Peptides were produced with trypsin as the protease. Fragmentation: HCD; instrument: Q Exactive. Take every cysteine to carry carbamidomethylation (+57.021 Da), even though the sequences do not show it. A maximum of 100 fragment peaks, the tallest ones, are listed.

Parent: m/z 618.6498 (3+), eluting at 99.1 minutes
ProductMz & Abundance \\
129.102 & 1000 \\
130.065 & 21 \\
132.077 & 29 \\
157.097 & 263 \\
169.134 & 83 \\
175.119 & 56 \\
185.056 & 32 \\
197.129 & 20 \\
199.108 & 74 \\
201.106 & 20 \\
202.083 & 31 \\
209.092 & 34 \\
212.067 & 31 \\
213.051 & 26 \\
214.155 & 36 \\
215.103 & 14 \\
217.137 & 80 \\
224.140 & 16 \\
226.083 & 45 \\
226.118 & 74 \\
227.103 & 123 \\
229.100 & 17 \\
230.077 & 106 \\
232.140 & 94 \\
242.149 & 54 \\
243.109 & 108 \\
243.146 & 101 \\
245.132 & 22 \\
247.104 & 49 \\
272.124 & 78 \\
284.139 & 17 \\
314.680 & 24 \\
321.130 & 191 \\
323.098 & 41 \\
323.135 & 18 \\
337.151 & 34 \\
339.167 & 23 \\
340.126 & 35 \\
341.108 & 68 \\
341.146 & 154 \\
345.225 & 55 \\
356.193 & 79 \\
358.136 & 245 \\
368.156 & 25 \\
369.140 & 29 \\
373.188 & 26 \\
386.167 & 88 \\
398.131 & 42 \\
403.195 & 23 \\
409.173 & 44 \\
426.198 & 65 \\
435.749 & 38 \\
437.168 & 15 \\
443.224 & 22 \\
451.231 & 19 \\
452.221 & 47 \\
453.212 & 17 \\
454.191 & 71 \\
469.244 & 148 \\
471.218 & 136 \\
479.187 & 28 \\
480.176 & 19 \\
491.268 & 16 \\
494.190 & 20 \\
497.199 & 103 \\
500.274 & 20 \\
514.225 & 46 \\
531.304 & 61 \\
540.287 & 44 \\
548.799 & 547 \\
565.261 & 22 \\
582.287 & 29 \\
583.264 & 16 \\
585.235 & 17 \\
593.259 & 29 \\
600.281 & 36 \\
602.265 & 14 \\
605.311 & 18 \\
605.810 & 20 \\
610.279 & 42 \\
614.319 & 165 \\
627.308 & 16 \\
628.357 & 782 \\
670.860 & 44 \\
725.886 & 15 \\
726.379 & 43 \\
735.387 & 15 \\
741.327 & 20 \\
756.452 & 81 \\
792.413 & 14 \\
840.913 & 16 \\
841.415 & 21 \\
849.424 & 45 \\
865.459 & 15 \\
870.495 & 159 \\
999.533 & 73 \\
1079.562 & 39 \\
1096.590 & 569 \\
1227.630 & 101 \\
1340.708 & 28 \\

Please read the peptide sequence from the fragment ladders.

Precursor m/z = 618.6498, charge = 3+, neutral mass = 1852.928 Da.

y ladder, starting at 19.018 for water plus a proton, read from the C-terminus:
y1 175.119: +156.101 = R
y2 232.140: +57.021 = G
y3 345.225: +113.085 = L/I
y4 531.304: +186.079 = W
y5 628.357: +97.053 = P
y6 756.452: +128.095 = K
y7 870.495: +114.043 = N
y8 999.533: +129.038 = E
y9 1096.590: +97.057 = P
y10 1227.630: +131.040 = M
y11 1340.708: +113.078 = L/I
From the last y ion to the whole peptide (MH+): 513.23 = a gap that this step does not resolve

b ladder (N-terminus first), start = proton (1.007):
b? 157.097: +156.090 = a gap that may be R, or G + V (this step gives no order)
b? 272.124: +115.027 = D
b? 386.167: +114.043 = N
b? 514.225: +128.058 = Q
b? 627.308: +113.083 = L/I

So far the sequence reads {156.090}DNQLMPENKPWLGR, with masses in place of the unread parts. L is written for L/I.

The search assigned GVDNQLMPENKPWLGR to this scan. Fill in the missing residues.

Gap 156.090 -> GV (156.090)
The peptide's calculated mass is 1852.925 Da.

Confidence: 99%
Peaks accounted for:
- a2, 129.102
- y5, 628.357
- y9, 1096.590
- y9²⁺, 548.799
- b2, 157.097
- internal DNQ, 358.136
- y10²⁺, 614.319
- y7, 870.495
- internal PEN, 341.146
- internal PENK, 469.244
- internal DNQL, 471.218
- internal PE, 227.103
- internal NQ, 243.109
- internal DN, 230.077
- b5-NH3, 497.199
- internal NK, 243.146
- y10, 1227.630
- y2, 232.140
- b4, 386.167
- y6, 756.452
- internal LM-CO, 217.137
- internal NQL, 356.193
- b3, 272.124
- internal PE-CO, 199.108
- y8, 999.533
- y4, 531.304
- y1, 175.119
- y3, 345.225
- internal QL, 242.149
- b5, 514.225
- y14²⁺, 849.424
- y9-NH3²⁺, 540.287
- y11²⁺, 670.860
- y12-NH3²⁺, 726.379
- b6-NH3, 610.279
- y9-NH3, 1079.562
- y7²⁺, 435.749
- internal QL-CO, 214.155
- internal PE-H2O, 209.092
- internal DN-CO, 202.083
- b4-NH3, 369.140
- y11, 1340.708
- internal QLM, 373.188
- b4-H2O, 368.156
- y5²⁺, 314.680
- internal LM, 245.132
- y14-NH3²⁺ 13C, 841.415
- y8²⁺, 500.274
- b7-NH3, 741.327
- internal MP-CO, 201.106
- y10-NH3²⁺, 605.810
- y10-H2O²⁺, 605.311
- internal PEN-H2O, 323.135
- internal PW, 284.139
- internal MP, 229.100
- y8-H2O²⁺, 491.268
- y14-NH3²⁺, 840.913
- b6, 627.308
- y12-H2O²⁺, 725.886
- internal VD, 215.103